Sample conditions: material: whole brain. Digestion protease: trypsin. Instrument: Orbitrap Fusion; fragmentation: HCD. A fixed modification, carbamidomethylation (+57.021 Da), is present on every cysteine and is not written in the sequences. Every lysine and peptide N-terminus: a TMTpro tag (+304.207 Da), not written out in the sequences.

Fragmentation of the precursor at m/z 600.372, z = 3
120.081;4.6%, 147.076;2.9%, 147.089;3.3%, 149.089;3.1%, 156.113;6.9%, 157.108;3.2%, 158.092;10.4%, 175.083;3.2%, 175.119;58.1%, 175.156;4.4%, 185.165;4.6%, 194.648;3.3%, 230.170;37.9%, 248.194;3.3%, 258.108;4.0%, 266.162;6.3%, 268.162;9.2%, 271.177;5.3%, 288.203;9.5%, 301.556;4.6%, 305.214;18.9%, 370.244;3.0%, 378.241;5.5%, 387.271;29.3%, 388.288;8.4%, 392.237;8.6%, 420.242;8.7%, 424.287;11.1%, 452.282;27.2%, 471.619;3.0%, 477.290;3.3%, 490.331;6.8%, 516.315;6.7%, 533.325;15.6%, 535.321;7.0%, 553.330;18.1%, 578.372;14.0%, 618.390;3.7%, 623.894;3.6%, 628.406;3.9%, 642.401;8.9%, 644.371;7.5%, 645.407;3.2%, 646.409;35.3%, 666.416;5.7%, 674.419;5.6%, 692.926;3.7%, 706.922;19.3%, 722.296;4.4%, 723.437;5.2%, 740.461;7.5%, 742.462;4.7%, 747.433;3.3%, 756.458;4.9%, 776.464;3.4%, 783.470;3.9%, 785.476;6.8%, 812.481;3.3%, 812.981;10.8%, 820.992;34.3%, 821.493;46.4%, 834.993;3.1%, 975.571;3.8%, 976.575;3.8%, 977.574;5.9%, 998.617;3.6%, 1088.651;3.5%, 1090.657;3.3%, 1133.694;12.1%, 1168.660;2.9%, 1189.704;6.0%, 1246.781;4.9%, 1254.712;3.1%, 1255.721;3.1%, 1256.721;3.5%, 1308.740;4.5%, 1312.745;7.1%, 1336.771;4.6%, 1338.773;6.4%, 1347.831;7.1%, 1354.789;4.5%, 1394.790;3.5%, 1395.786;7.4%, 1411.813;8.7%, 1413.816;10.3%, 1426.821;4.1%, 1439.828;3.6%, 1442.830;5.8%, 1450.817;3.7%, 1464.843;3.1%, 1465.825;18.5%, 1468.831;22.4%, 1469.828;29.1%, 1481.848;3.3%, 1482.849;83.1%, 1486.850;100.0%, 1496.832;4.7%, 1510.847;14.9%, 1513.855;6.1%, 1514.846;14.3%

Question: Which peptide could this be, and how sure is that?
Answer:
1. FTLGKQEVIR (confident)

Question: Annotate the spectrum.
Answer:
175.119: y1 +R
288.203: y2 +I
387.271: y3 +V
516.315: y4 +E
644.371: y5 +Q
1133.694: y7 +GK
1246.781: y8 +L
623.894: y8²⁺
1347.831: y9 +T
674.419: y9²⁺
452.282: b1 +F
553.330: b2 +T
666.416: b3 +L
723.437: b4 +G
578.372: b5²⁺ +K
642.401: b6²⁺ +Q
706.922: b7²⁺ +E
756.458: b8²⁺ +V
157.108: y1-H2O
158.092: y1-NH3
271.177: y2-NH3
370.244: y3-NH3
535.321: b2-H2O
424.287: a1
618.390: int(GKQ)
747.433: int(GKQE)
120.081: imm. F
305.214: cleaved tag

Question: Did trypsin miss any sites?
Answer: 1 (after K5).

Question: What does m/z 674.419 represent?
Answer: You are looking at y9²⁺ at m/z 674.419, which corresponds to the last 9 residues (TLGKQEVIR), charge 2+.